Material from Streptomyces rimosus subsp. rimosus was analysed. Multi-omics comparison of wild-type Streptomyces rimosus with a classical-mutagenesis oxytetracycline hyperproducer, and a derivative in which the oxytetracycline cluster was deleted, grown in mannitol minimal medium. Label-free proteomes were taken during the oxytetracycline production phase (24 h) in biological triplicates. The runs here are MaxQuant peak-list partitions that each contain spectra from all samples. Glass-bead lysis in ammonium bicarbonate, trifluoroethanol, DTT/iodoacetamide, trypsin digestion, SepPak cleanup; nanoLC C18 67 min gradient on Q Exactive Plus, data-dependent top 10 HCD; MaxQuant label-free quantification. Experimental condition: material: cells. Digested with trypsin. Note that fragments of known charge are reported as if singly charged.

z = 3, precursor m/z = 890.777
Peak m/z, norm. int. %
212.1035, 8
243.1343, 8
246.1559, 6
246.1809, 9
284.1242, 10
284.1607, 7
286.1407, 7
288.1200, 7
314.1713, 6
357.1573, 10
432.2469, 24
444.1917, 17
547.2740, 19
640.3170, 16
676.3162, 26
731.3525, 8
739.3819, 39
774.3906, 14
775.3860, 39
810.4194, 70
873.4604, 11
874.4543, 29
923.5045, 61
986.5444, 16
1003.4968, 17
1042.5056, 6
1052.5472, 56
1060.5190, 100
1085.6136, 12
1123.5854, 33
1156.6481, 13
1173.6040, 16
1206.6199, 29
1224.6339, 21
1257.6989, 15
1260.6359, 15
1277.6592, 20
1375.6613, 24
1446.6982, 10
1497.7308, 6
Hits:
1) SPVC(cam)PVVALEATADSLGEVVEDGEVK (strong)
Mods: carbamidomethylation on C4
Theoretical neutral mass: 2669.3106 Da
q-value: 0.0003
Taxon: Streptomyces rimosus
Order taken from the database: S1-V3, P5-V6, G23-E24, V25-K26
Annotated peaks:
* 246.18 = y2
* 432.25 = y4
* 547.27 = y5
* 676.32 = y6
* 775.39 = y7
* 874.45 = y8
* 1003.50 = y9
* 1060.52 = y10
* 1173.60 = y11
* 1260.64 = y12
* 1375.66 = y13
* 1446.70 = y14
* 284.16 = b3
* 444.19 = b4
* 640.32 = b6
* 739.38 = b7
* 810.42 = b8
* 923.50 = b9
* 1052.55 = b10
* 1123.59 = b11
* 1224.63 = b12
* 1497.73 = b15
* 1042.51 = y10-18
* 1206.62 = b12-18
* 1277.66 = b13-18
* 243.13 = internal LE
* 286.14 = internal GEV
* 288.12 = internal TAD
* 314.17 = internal ALE
* 357.16 = internal PVC(cam)